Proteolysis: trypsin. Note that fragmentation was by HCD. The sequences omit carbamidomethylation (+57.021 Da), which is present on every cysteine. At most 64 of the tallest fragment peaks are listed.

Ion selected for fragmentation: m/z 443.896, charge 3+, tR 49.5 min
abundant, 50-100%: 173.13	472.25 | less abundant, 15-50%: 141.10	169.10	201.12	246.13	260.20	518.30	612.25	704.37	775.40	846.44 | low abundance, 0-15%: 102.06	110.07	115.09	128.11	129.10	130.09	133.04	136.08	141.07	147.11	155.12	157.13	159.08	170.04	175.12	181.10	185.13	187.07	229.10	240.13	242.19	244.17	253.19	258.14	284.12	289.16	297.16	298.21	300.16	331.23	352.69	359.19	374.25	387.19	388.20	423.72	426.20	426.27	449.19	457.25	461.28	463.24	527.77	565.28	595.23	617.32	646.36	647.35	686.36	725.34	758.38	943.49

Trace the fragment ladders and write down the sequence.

Precursor m/z = 443.896, charge = 3+, neutral mass = 1328.666 Da.

We read the y series from the C-terminus, starting from water plus a proton (19.018):
y1 175.12: +156.10 = R
y3 374.25: +199.13 = perhaps A + K (order unknown)
y4 461.28: +87.03 = S
y5 518.30: +57.02 = G
y6 647.35: +129.05 = E
y7 704.37: +57.02 = G
y8 775.40: +71.03 = A
y9 846.44: +71.04 = A
y10 943.49: +97.05 = P
Gap from the last y ion to MH+: 386.18 = an unresolved gap

Take a proton (1.007) as the start and read the b series from the N-terminus:
b2 201.12: +200.11 = perhaps L/I + S, or T + V (order unknown)
b3 258.14: +57.02 = G
b4 387.19: +129.05 = E

So far the sequence reads <gap 200.11>GEPAAGEGS<gap 199.13>R, with masses in place of the unread parts.

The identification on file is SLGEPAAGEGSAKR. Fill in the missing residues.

- SL: calculated 200.116, observed 200.11
- AK: calculated 199.132, observed 199.13
Its calculated mass is 1328.668 Da, and the precursor gives 1328.666.

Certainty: 99%
Explained peaks:
| m/z | ion |
|---|---|
| 173.13 | a2 |
| 472.25 | y10^2 |
| 775.40 | y8 |
| 704.37 | y7 |
| 169.10 | int. PA |
| 846.44 | y9 |
| 201.12 | b2 |
| 141.10 | int. PA-CO |
| 518.30 | y5 |
| 175.12 | y1 |
| 187.07 | int. GE |
| 943.49 | y10 |
| 240.13 | b3-H2O |
| 258.14 | b3 |
| 159.08 | int. SA |
| 388.20 | y8^2 |
| 423.72 | y9^2 |
| 647.35 | y6 |
| 565.28 | y12^2 |
| 426.20 | int. PAAGE |
| 141.07 | int. SA-H2O |
| 102.06 | imm(E) |
| 463.24 | y10-H2O^2 |
| 284.12 | int. GEP |
| 359.19 | a4 |
| 527.77 | y11-H2O^2 |
| 352.69 | y7^2 |
| 297.16 | int. PAAG |
| 461.28 | y4 |
| 300.16 | int. LGE |
| 387.19 | b4 |
| 686.36 | y7-H2O |
| 374.25 | y3 |
| 758.38 | y8-NH3 |